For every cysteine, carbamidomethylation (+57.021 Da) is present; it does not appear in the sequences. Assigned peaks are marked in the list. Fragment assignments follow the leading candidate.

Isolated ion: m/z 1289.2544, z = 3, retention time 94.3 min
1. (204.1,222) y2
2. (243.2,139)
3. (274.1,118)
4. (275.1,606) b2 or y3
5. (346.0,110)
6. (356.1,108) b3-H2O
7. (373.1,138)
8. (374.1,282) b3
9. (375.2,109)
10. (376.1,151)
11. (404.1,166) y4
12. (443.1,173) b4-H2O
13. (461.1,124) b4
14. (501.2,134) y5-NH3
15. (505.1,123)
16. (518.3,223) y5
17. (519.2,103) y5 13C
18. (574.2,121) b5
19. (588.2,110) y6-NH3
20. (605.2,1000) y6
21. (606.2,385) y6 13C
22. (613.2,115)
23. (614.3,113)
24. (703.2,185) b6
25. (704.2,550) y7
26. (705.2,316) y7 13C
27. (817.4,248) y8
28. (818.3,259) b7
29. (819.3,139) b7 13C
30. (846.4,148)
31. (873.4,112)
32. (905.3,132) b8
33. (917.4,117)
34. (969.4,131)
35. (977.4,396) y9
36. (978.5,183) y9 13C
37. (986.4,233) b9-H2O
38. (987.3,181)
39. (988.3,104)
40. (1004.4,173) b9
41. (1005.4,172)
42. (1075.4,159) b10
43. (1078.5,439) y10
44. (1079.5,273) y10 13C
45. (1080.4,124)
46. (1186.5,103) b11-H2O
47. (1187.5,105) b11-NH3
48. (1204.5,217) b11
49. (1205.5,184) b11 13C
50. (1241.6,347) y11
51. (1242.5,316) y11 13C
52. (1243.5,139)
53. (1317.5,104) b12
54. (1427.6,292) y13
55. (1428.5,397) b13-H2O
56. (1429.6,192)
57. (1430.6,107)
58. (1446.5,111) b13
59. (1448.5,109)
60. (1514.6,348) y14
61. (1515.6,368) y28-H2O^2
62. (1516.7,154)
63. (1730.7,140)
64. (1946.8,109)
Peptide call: CNVSLEDSVAELELFDVDTSQSGEYTCIVSNEAGK
How sure: firm
Mods: only the fixed ones; Molecular formula: C161H253N41O65S2; Calculated monoisotopic mass: 3864.7194 Da; Precursor mass error: +5.7 ppm; Cleavages seen: 22 of 34; Organism: Homo sapiens; Stretches of unproven order: C1-V3, L14-Q21, G23-E24, E32-A33, G34-K35

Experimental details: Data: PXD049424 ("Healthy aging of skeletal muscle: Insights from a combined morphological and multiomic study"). The origin of the sample is Homo sapiens. Recorded for this sample: material: skeletal muscle biopsy; clinical group: healthy (no neuromuscular disorder); extract: whole tissue protein lysate, tryptic digest. Cleaved with trypsin. Peptides were fragmented with HCD and the spectra were recorded on Orbitrap Fusion Lumos. Expect fragment mass errors of up to 0.5 m/z.